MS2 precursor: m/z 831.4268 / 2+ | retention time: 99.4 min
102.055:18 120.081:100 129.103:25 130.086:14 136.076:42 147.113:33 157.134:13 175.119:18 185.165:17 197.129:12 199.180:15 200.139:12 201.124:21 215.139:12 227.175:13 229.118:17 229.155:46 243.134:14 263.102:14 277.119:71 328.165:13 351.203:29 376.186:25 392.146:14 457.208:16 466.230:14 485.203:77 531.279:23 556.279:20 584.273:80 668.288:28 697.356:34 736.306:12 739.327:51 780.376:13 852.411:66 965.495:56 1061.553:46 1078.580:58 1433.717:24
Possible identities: {"[Gln->pyro-Glu]-QPFEVLIIASDDGFK": 0.99}
Mods: cyclisation to pyroglutamate on the N-terminus
Elemental formula: C78H116N16O24
Error: +2.5 ppm
Intensity explained: 79%
Species: Homo sapiens
Precursor neutral mass: 1660.839 Da
Order taken from the database: Q1-E4, S10-D11, G13-F14
Annotated peaks:
E immonium	102.06
F immonium	120.08
y_1-18	129.10
y_1-17	130.09
y_1	147.11
int LI-28	199.18
int EV-28	201.12
int LI	227.18
int EV	229.12
int FE	277.12
a_3	328.17
y_3	351.20
int FEV	376.19
a_4	457.21
y_4	466.23
b_4	485.20
y_10-17^2+	531.28
a_5	556.28
b_5	584.27
y_6	668.29
b_6	697.36
y_7	739.33
y_8	852.41
y_9	965.50
y_10-17	1061.55
y_10	1078.58

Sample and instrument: Species sampled: Homo sapiens. Conditions of this sample: material: saliva; clinical group: healthy; fraction: 6. Tandem mass spectra were obtained by HCD.